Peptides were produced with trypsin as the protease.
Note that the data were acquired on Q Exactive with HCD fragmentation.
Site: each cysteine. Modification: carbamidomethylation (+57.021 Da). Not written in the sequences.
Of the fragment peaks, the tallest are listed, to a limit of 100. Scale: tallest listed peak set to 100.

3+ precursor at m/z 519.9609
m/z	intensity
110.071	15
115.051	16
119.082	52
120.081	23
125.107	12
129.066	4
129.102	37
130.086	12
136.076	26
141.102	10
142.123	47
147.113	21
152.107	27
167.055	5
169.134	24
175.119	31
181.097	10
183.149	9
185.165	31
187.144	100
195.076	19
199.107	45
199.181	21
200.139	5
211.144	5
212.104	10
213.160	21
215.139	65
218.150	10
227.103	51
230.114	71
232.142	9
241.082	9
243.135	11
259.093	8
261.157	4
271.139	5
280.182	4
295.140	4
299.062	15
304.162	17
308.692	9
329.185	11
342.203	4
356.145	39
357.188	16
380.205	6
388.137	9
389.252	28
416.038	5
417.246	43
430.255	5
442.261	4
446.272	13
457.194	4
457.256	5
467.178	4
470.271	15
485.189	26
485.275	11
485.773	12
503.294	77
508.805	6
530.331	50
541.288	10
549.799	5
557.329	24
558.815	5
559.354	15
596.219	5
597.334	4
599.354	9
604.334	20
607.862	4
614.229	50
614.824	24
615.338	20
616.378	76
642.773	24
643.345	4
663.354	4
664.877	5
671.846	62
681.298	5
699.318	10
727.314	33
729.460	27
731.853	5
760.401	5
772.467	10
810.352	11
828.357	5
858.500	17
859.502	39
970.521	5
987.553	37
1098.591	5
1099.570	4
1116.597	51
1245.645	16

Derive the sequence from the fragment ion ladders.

In neutral form, the 3+ precursor at m/z 519.9609 has a mass of 1556.861 Da.

y ladder, read from the C-terminal end, beginning with water plus a proton (19.018):
y1 175.119: +156.101 = R
y2 304.162: +129.043 = E
y3 417.246: +113.084 = L/I
y4 530.331: +113.085 = L/I
y? 772.467: +242.136 = tentatively E + L/I, or K + N, order unknown
y? 859.502: +87.035 = S
y? 987.553: +128.051 = Q
y? 1116.597: +129.044 = E
Interval from the last y ion to the full peptide (MH+): 441.27 = residues not identified by this step

The b series goes from the N-terminus, and its starting value is a proton (1.007):
b2 230.114: +229.107 = tentatively Q + T, order unknown
b3 329.185: +99.071 = V
b4 442.261: +113.076 = L/I

Together the steps give [229.107 Da]VLEQS[242.136 Da]LLER, with each open stretch written as its mass. L = Leu or Ile.

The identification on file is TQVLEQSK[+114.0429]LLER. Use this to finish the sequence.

- TQ: calculated 229.106, observed 229.107
- K[+114.0429]: calculated 242.138, observed 242.136
Calculated mass 1556.852 Da; observed 1556.861 Da.

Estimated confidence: good
Fragment matches:
* 230.114 = b2+
* 1116.597 = y8+
* 530.331 = y4+
* 417.246 = y3+
* 859.502 = y6+
* 987.553 = y7+
* 175.119 = y1+
* 615.338 = y9++
* 304.162 = y2+
* 485.773 = y7-NH3++
* 485.275 = y7-H2O++
* 329.185 = b3+
* 772.467 = y5+
* 212.104 = b2-H2O+
* 430.255 = y6++
* 1098.591 = y8-H2O+
* 664.877 = y10++
* 558.815 = y8++
* 970.521 = y7-NH3+
* 549.799 = y8-H2O++
* 1099.570 = y8-NH3+
* 342.203 = internal VLE
* 442.261 = b4+